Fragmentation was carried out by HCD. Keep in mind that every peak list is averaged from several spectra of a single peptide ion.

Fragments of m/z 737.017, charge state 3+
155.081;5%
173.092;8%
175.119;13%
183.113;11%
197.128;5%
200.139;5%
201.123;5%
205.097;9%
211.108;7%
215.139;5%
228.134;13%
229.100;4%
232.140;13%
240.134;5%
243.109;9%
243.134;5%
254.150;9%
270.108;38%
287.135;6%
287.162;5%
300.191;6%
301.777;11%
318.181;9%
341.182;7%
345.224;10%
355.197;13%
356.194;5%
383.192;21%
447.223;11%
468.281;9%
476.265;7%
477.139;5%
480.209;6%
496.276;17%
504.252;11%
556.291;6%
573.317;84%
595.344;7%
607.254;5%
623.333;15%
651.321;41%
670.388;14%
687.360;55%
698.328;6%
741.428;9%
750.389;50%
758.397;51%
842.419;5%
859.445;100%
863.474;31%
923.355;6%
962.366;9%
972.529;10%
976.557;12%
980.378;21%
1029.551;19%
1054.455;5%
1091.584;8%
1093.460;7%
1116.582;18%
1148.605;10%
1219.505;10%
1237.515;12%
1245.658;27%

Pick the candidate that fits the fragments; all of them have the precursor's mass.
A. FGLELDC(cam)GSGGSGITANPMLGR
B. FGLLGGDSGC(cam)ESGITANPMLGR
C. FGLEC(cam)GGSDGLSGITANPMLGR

Result: C, FGLEC(cam)GGSDGLSGITANPMLGR. Matching b and y ions: 17 for A, 18 for B and 20 for C.

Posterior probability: 99%
Fragment annotation: 155.081 = internal TA-H2O | 173.092 = internal TA | 175.119 = y1 | 183.113 = internal LS-H2O | 197.128 = internal IT-H2O | 201.123 = internal LS | 205.097 = b2 | 215.139 = internal IT | 229.100 = internal PM | 232.140 = y2 | 243.134 = internal LE | 287.135 = internal TAN | 287.162 = y5^2 | 318.181 = b3 | 345.224 = y3 | 447.223 = b4 | 476.265 = y4 | 556.291 = y5-NH3 | 573.317 = y5 | 607.254 = b5 | 687.360 = y6 | 758.397 = y7 | 842.419 = y8-NH3 | 859.445 = y8 | 923.355 = b9 | 962.366 = b10-H2O | 972.529 = y9 | 980.378 = b10 | 1029.551 = y10 | 1093.460 = b11 | 1116.582 = y11 | 1219.505 = b13-H2O | 1237.515 = b13